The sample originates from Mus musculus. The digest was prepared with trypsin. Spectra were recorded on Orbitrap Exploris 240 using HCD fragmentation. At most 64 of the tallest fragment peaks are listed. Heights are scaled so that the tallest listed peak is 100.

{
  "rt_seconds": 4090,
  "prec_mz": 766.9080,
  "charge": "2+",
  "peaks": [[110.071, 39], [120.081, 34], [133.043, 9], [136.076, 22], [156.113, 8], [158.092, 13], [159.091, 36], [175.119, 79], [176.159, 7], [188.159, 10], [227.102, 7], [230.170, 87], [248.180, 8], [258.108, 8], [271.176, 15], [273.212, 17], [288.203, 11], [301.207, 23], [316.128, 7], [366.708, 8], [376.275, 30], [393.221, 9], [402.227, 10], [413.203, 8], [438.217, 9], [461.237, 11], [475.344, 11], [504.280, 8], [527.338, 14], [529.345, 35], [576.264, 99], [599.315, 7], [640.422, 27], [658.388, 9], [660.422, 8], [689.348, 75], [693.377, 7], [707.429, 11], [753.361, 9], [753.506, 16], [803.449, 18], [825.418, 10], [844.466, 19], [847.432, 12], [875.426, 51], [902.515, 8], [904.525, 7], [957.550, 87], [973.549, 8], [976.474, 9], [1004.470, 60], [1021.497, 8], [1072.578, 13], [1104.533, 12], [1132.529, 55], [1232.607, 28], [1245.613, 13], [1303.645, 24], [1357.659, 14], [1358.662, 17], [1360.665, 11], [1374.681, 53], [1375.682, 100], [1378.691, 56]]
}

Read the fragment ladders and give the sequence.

Precursor neutral mass is 1531.801 Da (m/z 766.9080, charge state 2+).

Beginning at water plus a proton (19.018), read the y ions from the C-terminus:
y1 175.119: +156.101 = R
y2 288.203: +113.084 = L/I
y4 529.345: +241.142 = a gap (could be L/I + Q, in either order)
y5 658.388: +129.043 = E
y6 844.466: +186.078 = W
y7 957.550: +113.084 = L/I
y8 1072.578: +115.028 = D
y9 1232.607: +160.029 = C(+57.02)
From: last y ion; to: whole peptide (MH+); difference: 300.20 = A with the terminal +229.16

For the b series, read from the N-terminus and start from a proton (1.007):
b1 301.207: +300.200 = A with the terminal +229.16
b2 461.237: +160.030 = C(+57.02)
b3 576.264: +115.027 = D
b4 689.348: +113.084 = L/I
b5 875.426: +186.078 = W
b6 1004.470: +129.044 = E
b7 1132.529: +128.059 = Q
b8 1245.613: +113.084 = L/I
Step from the last b ion to MH+ less water: 269.19 = a gap (could be L/I + R, in either order)

Matched to (+229.16)-AC(+57.02)DLWEQILR, 1531.802 Da calc. These steps cannot tell L from I.

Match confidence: near certain
Peak labels:
imm. C(cam)	133.043
y1-NH3	158.092
imm. W	159.091
y1	175.119
cleaved tag	230.170
int EQ	258.108
y2-NH3	271.176
a1	273.212
y2	288.203
b1	301.207
int WE	316.128
b2	461.237
y4	529.345
b3	576.264
y5	658.388
b4	689.348
y6	844.466
a5	847.432
b5	875.426
y7	957.550
a6	976.474
b6	1004.470
y8	1072.578
a7	1104.533
b7	1132.529
y9	1232.607
b8	1245.613
Apparently also in the isolation window: (+229.16)-SPLIIFSDC(+57.02)NMENAVK(+229.16), 3+, precursor 766.07. Ions: y1 376.275, y2 475.344, b3 527.338, b4 640.422, y4 660.422, b5 753.506